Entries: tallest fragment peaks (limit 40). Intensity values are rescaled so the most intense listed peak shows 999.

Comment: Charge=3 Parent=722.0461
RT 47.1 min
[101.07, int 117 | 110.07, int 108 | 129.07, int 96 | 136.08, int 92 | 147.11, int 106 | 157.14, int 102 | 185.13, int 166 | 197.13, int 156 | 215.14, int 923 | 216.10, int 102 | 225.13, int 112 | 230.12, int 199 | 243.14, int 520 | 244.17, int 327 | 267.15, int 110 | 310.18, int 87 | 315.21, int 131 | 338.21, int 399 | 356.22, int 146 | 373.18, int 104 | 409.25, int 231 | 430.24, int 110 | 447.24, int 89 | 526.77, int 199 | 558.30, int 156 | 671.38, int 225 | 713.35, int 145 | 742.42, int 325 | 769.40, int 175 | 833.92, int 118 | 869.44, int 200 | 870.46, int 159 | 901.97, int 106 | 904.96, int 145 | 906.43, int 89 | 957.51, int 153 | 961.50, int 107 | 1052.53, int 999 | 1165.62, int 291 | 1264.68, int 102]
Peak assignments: {"y_1": 147.11, "y_2": 310.18, "y_3": 447.24, "y_5": 713.35, "y_8": 1052.53, "y_8(2+)": 526.77, "y_9": 1165.62, "y_10": 1264.68, "y_13(2+)": 769.40, "y_14(2+)": 833.92, "y_15(2+)": 869.44, "y_16(2+)": 904.96, "y_17(2+)": 961.50, "b_2": 243.14, "b_3": 356.22, "b_2-18": 225.13, "b_3-18": 338.21, "b_4-18": 409.25, "a_2": 215.14, "int. LA-28": 157.14, "int. LA": 185.13, "int. GSEV": 373.18, "imm H": 110.07, "imm Y": 136.08}
Rank 1: EILAAEGSEVLPEIHEHYK
ID confidence: almost certain
PTMs: none
Molecular formula: C97H150N24O32
Calculated monoisotopic mass: 2163.0848 Da
Mass error: +14.6 ppm
Bonds covered: 12 of 18
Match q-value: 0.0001
Neutral mass: 2163.116 Da
Order not fixed by the main ion series: E1-I2, G7-E9, P12-I14, H15-E16
Likely co-fragmented peptide: AGTMTTVHAYTASQALQDAPK (3+), giving b_2 129.07, b_3 230.12, y_2 244.17, y_3 315.21, y_4 430.24, y_5 558.30, y_6 671.38, y_7 742.42, y_9 957.51

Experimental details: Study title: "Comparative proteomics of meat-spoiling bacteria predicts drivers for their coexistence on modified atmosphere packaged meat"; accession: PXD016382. Conditions of this sample: material: bacterial cells; medium: meat simulation medium; time: exponential growth phase. The enzyme used for digestion was trypsin. Instrument: Q Exactive HF-X, HCD.